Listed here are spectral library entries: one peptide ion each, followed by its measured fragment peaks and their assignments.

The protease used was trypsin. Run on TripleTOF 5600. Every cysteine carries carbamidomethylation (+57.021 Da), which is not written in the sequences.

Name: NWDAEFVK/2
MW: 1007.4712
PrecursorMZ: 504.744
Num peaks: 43
120.083 35 imm(F)
129.108 16
130.072 50
133.085 19
147.115 19 y(1)
159.085 58
169.074 16
187.072 35 DA internal
199.088 16
219.151 27
239.078 31
246.182 16 y(2)
253.045 19
273.139 66 a(2)
284.116 19
301.132 16 b(2)
312.100 19
316.114 71 DAE internal
342.103 12
393.253 19 y(3)
399.133 16 b(3)-NH3
439.209 12 y(7)-NH3++
453.149 16
463.174 19
486.278 8
520.292 8
522.288 8 y(4)
562.263 8
582.181 16
593.324 23 y(5)
599.208 12 b(5)-NH3
603.327 8
690.353 8 y(6)-H2O
708.359 100 y(6)
729.245 4
729.287 4
845.370 8
894.436 12 y(7)
904.406 16
925.417 4
1038.424 4
1089.447 4
1152.500 4
Est. probability: 0.99